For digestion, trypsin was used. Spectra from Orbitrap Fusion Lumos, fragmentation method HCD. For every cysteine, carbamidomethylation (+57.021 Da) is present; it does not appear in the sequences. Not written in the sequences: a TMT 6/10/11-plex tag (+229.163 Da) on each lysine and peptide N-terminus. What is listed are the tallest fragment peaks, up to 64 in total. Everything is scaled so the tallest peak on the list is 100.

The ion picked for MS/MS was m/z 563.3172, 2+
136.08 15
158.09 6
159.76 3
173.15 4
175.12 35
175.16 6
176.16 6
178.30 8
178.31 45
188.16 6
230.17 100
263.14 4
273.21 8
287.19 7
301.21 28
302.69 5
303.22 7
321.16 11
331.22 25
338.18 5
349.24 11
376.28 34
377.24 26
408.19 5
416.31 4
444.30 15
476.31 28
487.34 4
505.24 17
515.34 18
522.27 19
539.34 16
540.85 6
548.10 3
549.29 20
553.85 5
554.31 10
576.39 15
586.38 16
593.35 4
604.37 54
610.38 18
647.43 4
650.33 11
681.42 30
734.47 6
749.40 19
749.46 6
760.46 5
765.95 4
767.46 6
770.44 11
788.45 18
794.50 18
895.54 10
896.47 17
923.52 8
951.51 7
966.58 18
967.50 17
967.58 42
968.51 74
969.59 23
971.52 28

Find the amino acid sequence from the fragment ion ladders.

Given a precursor m/z of 563.3172 and a charge of 2+, the neutral mass equals 1124.620 Da.

y series from the C-terminal end, starting value H2O + H+ (19.018):
y1 175.12: +156.10 = R
y2 338.18: +163.06 = Y
y4 522.27: +184.09 = tentatively P + S, order unknown
y5 650.33: +128.06 = Q
y6 749.40: +99.07 = V
From the final y ion to the full peptide (MH+): 376.23 = F with the terminal +229.16

b series, read from the N-terminus, beginning at a proton (1.007):
b1 377.24: +376.23 = F with the terminal +229.16
b2 476.31: +99.07 = V
b3 604.37: +128.06 = Q
b5 788.45: +184.08 = tentatively P + S, order unknown
b6 951.51: +163.06 = Y
Between the last b ion and the whole peptide (MH+ - H2O): 156.11 = R

Together the steps give FVQ<184.08>YR, with each open stretch written as its mass.

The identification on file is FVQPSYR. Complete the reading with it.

The gap of 184.08 is PS, calculated 184.085.
Total: 1124.618 Da calculated, 1124.620 Da from the precursor.

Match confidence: confident, 98%
What each peak is: [(136.08, "immonium Y"), (158.09, "y1-NH3"), (175.12, "y1"), (230.17, "cleaved tag"), (321.16, "y2-NH3"), (338.18, "y2"), (349.24, "a1"), (377.24, "b1"), (408.19, "y3-NH3"), (476.31, "b2"), (505.24, "y4-NH3"), (522.27, "y4"), (554.31, "precursor-H2O++"), (604.37, "b3"), (650.33, "y5"), (749.40, "y6"), (760.46, "a5"), (770.44, "b5-H2O"), (788.45, "b5"), (923.52, "a6"), (951.51, "b6")]